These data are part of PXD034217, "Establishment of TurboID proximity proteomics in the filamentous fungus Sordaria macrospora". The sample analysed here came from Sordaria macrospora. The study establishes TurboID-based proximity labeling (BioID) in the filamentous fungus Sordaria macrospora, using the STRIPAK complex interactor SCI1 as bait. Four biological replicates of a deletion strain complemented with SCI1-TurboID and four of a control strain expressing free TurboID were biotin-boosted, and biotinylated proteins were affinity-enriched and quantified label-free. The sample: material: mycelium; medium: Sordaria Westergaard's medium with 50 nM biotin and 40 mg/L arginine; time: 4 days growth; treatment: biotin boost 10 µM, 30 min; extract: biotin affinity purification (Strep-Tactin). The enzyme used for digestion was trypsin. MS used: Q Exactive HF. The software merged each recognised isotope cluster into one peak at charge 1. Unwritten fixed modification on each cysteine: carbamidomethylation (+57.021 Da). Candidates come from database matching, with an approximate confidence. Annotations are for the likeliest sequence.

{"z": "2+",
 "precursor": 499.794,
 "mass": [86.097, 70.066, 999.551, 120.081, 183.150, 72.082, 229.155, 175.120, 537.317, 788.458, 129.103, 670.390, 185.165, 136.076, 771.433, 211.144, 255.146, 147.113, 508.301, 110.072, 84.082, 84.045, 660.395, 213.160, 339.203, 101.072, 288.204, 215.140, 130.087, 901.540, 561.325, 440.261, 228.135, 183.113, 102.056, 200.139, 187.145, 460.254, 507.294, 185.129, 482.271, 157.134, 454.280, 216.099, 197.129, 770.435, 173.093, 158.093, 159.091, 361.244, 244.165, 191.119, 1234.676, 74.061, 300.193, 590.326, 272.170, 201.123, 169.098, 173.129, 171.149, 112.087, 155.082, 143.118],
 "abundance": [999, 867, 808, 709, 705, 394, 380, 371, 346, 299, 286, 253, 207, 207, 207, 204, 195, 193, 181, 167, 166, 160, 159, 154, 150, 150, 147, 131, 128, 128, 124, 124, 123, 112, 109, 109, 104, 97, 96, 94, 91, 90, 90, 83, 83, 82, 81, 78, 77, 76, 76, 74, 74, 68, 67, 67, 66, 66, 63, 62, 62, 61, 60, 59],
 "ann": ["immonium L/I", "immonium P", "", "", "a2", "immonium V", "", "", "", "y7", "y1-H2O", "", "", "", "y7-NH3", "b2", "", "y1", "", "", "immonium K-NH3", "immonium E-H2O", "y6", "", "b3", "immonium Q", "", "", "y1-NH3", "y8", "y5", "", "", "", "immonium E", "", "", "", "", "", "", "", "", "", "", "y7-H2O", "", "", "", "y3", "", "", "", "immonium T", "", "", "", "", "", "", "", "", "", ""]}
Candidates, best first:
1. PLQVAETLK 0.99
Mods: none
Theoretical neutral mass: 997.5808 Da
Matched intensity: 46%
Backbone bonds with an ion: 6 of 8
Source protein: Cytochrome b-c1 complex subunit 2, mitochondrial (SMACR_07797, A0A8S8ZML6)
Position in protein: 393-401
Taxon: Sordaria macrospora
Measured neutral mass: 997.573 Da
Residues whose order the peaks leave open: A5-E6, T7-L8